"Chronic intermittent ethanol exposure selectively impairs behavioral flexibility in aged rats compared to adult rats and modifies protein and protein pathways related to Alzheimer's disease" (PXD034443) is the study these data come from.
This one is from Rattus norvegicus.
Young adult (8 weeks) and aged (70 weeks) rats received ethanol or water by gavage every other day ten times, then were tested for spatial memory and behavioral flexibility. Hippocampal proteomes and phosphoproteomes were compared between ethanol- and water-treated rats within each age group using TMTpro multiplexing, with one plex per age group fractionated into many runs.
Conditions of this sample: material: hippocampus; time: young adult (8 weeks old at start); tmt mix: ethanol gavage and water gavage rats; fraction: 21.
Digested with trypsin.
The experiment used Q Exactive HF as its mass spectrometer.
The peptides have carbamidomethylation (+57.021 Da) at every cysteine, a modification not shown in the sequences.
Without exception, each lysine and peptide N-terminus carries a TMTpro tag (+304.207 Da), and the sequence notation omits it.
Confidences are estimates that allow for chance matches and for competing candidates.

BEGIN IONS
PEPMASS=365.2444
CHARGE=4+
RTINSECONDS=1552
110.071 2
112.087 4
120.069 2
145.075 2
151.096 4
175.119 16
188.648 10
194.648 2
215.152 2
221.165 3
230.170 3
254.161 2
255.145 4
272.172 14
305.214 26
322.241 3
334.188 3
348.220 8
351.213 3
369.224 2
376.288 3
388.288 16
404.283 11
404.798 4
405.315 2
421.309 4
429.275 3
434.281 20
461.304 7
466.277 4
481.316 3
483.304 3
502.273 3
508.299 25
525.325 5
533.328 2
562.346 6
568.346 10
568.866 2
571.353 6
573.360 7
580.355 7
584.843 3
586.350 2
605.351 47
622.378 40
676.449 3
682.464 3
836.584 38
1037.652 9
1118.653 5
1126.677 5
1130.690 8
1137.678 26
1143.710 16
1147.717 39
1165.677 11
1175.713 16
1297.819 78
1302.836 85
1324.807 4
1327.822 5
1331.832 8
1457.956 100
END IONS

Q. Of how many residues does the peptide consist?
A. It has 7 residues.

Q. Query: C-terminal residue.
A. That is arginine (R).

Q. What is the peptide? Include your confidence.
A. VKPPRPR
ID confidence: confident, 99%
Alternatives: nothing close

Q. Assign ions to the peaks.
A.
112.087  imm(R-NH3)
175.119  y1
254.161  y2-H2O
255.145  y2-NH3
272.172  y2
305.214  tag ion
351.213  int. PPR
376.288  a1
404.283  b1
508.299  y4-NH3
525.325  y4
605.351  y5-NH3
622.378  y5
836.584  b2
1037.652  y6-NH3
1457.956  parent